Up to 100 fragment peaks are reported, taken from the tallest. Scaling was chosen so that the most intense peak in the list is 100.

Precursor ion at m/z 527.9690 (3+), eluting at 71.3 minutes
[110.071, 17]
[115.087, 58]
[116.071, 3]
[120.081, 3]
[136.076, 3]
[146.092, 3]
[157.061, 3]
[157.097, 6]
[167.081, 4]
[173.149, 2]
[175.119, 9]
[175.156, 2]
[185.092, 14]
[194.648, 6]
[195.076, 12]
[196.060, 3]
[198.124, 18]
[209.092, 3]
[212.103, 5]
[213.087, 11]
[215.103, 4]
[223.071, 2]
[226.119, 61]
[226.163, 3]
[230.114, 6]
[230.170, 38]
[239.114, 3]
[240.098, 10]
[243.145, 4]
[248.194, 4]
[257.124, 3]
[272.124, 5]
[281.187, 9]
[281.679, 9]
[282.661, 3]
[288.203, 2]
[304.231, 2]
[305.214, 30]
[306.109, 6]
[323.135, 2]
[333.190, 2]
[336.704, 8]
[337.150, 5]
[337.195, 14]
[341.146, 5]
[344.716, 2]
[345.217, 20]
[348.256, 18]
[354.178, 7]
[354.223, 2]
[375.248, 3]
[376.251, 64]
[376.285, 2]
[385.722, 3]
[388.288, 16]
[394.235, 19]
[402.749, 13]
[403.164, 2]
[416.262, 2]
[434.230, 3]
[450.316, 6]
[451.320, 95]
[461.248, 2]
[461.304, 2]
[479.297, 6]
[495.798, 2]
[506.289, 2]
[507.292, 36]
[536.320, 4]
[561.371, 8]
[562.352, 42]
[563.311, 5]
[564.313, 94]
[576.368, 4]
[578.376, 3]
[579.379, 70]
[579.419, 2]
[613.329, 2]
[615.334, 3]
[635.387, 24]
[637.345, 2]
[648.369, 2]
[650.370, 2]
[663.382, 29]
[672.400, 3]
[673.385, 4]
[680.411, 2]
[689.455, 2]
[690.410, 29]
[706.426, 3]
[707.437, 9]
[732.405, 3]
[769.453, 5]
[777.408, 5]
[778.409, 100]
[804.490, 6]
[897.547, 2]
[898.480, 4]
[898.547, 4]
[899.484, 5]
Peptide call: (tmtpro)-AMGVDPQQK(tmtpro)
Certainty: firm, 99%
Mods: a TMTpro tag on the N-terminus and a TMTpro tag on K9 | Share of listed intensity explained: 69% | Bond coverage: 8 of 8 | Protein: Myozenin-1 (MYOZ1, Q9NP98) | Neutral mass: 1580.885 Da | Order taken from the database: none
Peak labels: 157.097 (internal GV), 185.092 (internal DP-CO), 198.124 (internal PQ-CO), 213.087 (internal DP), 215.103 (internal VD), 226.119 (internal PQ), 226.163 (y(1)++), 257.124 (internal QQ), 272.124 (internal GVD), 281.679 (y(2)-NH3++), 305.214 (tag ion), 341.146 (internal DPQ), 348.256 (a(1)), 354.178 (internal PQQ), 354.223 (y(3)++), 376.251 (b(1)), 394.235 (y(4)-NH3++), 402.749 (y(4)++), 403.164 (internal MGVD), 451.320 (y(1)), 479.297 (a(2)), 507.292 (b(2)), 536.320 (a(3)), 561.371 (y(2)-H2O), 562.352 (y(2)-NH3), 564.313 (b(3)), 579.379 (y(2)), 635.387 (a(4)), 663.382 (b(4)), 690.410 (y(3)-NH3), 707.437 (y(3)), 778.409 (b(5)), 804.490 (y(4))

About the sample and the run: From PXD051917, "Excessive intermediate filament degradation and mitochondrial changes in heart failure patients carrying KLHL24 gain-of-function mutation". This one is from Homo sapiens. Proteins were cut into peptides with trypsin. Fragmentation: HCD; instrument: Orbitrap Exploris 480.